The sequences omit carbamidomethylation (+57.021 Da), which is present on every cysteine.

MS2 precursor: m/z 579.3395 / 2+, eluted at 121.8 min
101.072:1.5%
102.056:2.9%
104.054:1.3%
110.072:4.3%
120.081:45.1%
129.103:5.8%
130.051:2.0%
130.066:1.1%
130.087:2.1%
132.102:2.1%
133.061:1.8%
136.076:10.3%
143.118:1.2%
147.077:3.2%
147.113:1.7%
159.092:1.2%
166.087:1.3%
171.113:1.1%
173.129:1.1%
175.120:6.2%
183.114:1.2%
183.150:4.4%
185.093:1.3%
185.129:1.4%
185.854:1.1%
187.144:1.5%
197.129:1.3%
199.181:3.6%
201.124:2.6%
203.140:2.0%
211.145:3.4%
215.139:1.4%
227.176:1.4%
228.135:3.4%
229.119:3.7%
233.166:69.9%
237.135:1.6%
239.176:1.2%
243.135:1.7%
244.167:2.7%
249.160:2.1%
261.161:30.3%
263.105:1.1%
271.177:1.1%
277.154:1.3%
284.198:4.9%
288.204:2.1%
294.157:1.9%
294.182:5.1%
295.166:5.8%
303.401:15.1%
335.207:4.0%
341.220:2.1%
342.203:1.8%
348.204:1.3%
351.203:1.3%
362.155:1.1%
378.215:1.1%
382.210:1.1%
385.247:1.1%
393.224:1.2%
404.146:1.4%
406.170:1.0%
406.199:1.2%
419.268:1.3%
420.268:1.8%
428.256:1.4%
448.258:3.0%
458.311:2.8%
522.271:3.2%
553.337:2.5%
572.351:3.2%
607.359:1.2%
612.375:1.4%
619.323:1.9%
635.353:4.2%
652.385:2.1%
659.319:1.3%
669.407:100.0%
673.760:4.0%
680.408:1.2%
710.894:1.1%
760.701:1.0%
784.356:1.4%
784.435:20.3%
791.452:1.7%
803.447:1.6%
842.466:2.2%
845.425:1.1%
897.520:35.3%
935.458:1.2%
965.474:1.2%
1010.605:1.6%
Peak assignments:
- 120.081: F immonium
- 143.118: internal-GI-CO
- 171.113: internal-GI
- 175.120: y1
- 199.181: internal-II-CO
- 201.124: internal-ID-CO
- 227.176: internal-II
- 229.119: internal-ID
- 233.166: a2
- 261.161: b2
- 271.177: y2-NH3
- 284.198: internal-GIL
- 288.204: y2
- 335.207: y6^2
- 342.203: internal-IID
- 382.210: internal-PNGI
- 458.311: y4
- 572.351: y5
- 652.385: y6-NH3
- 669.407: y6
- 784.435: y7
- 897.520: y8
- 1010.605: y9
Possible peptides: {"FIIDPNGILR": "high"}
Formula: C54H88N14O14
Error: +3.5 ppm
Backbone bonds with an ion: 8 of 9
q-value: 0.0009
Protein match: Thioredoxin-dependent peroxide reductase, mitochondrial (Prx3, Q9VEJ0)
Location: 164-173
Precursor neutral mass: 1156.664 Da
Specificity: one end was not made by the enzyme
Order not shown by the fragments: G7-I8

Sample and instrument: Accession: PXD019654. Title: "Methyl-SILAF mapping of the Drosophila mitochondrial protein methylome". Taxonomy: Drosophila melanogaster. Enzymatic digestion was performed using trypsin. The fragments were produced by HCD.